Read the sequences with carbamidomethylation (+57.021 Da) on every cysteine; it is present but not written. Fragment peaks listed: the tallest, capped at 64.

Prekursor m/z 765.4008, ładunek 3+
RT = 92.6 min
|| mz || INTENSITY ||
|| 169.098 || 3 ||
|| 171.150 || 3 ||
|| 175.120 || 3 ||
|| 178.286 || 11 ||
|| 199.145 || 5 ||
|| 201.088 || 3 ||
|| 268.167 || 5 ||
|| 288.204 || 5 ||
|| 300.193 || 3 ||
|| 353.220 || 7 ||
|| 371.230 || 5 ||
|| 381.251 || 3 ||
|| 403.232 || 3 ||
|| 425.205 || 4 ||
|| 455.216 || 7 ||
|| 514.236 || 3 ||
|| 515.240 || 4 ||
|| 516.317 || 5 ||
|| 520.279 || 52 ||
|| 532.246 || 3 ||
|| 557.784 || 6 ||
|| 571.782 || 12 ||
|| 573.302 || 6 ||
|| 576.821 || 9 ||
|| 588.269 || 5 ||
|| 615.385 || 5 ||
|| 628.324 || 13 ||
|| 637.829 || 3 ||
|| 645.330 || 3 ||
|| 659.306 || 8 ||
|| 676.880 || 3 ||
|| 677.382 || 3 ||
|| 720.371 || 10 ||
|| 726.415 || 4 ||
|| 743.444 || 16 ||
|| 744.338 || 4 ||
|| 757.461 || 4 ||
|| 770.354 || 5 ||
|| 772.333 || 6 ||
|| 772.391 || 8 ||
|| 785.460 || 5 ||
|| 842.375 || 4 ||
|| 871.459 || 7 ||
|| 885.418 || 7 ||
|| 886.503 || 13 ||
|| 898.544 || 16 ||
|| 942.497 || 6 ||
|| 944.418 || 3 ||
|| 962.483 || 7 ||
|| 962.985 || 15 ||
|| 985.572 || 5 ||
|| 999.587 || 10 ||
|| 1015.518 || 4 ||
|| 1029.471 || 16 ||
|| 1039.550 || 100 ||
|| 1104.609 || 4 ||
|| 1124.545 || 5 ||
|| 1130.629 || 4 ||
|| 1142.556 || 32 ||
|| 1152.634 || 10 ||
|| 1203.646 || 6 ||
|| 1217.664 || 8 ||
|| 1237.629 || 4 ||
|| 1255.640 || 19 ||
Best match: VVTAPTN[+0.9840]GACGIIPAVLAYYDK 90%
Elemental formula: C104H164N24O32S
Monoisotopic mass: 2293.1664 Da
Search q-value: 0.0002
Measured neutral mass: 2293.181 Da
Order not shown by the fragments: P5-G11, Y20-K22
Ions assigned:
  425.205 y3
  588.269 y4
  659.306 y5
  772.391 y6
  871.459 y7
  942.497 y8
  1039.550 y9
  520.279 y9²⁺
  1152.634 y10
  576.821 y10²⁺
  962.483 y18²⁺
  199.145 b2
  300.193 b3
  371.230 b4
  1029.471 b11
  1142.556 b12
  1255.640 b13
  353.220 b4-H2O
  1124.545 b12-H2O
  1237.629 b13-H2O
  171.150 a2
  169.098 int(AP)
  268.167 int(PAV)
  381.251 int(GIIP)
  962.985 y18²⁺ 13C

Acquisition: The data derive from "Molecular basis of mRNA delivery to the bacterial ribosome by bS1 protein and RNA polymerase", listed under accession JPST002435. This one is from Escherichia coli. The study examines how the 30S ribosomal subunit is recruited to mRNAs by ribosomal protein bS1 and RNA polymerase, combining cryo-EM, single-molecule fluorescence and whole-cell cross-linking mass spectrometry. These runs are peptide size-exclusion fractions of one cross-linked E. coli sample enriched by RNA polymerase (RpoB) pull-down, each injected once or twice. Protease for the digest: trypsin. Run on Orbitrap Fusion Lumos, fragmented with HCD.